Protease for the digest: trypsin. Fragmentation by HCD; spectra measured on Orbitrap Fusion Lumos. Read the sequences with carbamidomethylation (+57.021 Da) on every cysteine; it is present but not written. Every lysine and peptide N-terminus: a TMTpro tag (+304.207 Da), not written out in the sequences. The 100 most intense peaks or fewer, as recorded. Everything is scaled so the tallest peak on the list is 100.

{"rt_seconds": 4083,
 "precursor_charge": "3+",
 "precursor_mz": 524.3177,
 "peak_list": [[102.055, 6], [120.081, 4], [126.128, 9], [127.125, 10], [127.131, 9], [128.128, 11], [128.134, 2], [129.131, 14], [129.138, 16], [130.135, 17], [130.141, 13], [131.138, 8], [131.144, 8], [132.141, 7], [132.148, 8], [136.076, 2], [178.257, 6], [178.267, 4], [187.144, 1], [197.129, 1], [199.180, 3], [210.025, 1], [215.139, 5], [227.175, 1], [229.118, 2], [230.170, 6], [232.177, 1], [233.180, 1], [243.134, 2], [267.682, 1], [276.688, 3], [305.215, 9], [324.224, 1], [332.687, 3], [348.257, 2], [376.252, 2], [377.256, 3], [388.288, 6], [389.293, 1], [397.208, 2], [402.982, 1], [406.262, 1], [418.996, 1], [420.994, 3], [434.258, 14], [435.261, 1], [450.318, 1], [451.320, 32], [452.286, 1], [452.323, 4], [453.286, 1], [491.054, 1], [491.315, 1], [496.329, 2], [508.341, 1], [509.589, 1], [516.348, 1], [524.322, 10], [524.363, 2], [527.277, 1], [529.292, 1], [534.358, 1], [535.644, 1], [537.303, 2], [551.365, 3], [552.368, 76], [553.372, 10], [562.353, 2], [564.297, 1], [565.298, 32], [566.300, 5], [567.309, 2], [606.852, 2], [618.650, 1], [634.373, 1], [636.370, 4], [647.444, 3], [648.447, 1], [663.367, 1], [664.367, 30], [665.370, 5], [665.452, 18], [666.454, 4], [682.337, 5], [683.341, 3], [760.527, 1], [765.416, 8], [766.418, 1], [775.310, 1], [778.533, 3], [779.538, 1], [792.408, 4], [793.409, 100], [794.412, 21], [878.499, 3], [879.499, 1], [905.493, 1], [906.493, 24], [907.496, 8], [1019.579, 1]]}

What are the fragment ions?
| m/z | ion |
|---|---|
| 451.320 | y1 |
| 552.368 | y2 |
| 276.688 | y2++ |
| 665.452 | y3 |
| 778.533 | y4 |
| 434.258 | b1 |
| 565.298 | b2 |
| 664.367 | b3 |
| 793.409 | b4 |
| 906.493 | b5 |
| 1019.579 | b6 |
| 534.358 | y2-H2O |
| 267.682 | y2-H2O++ |
| 647.444 | y3-H2O |
| 324.224 | y3-H2O++ |
| 760.527 | y4-H2O |
| 406.262 | a1 |
| 537.303 | a2 |
| 636.370 | a3 |
| 765.416 | a4 |
| 878.499 | a5 |
| 187.144 | internal-IT-CO |
| 197.129 | internal-IT-H2O |
| 199.180 | internal-II-CO |
| 215.139 | internal-IT |
| 227.175 | internal-II |
| 229.118 | internal-VE |
| 243.134 | internal-EI |
| 102.055 | immonium E |
| 305.215 | cleaved tag |
| 126.128 | reporter |
| 127.125 | reporter |
| 127.131 | reporter |
| 128.128 | reporter |
| 128.134 | reporter |
| 129.131 | reporter |
| 129.138 | reporter |
| 130.135 | reporter |
| 130.141 | reporter |
| 131.138 | reporter |
| 131.144 | reporter |
| 132.141 | reporter |
| 132.148 | reporter |
| 435.261 | b1 isotope |
| 452.323 | y1 isotope |
| 553.372 | y2 isotope |
| 566.300 | b2 isotope |
| 567.309 | b2 2nd isotope |
| 648.447 | y3-H2O isotope |
| 665.370 | b3 isotope |
| 666.454 | y3 isotope |
| 766.418 | a4 isotope |
| 779.538 | y4 isotope |
| 794.412 | b4 isotope |
| 879.499 | a5 isotope |
| 907.496 | b5 isotope |

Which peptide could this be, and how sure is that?
EMVEIITK
Match confidence: high, 99%

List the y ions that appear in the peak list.
y1, y2, y3 and y4.

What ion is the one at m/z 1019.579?
m/z 1019.579 corresponds to b6, i.e. the first 6 residues (EMVEII), charge 1+.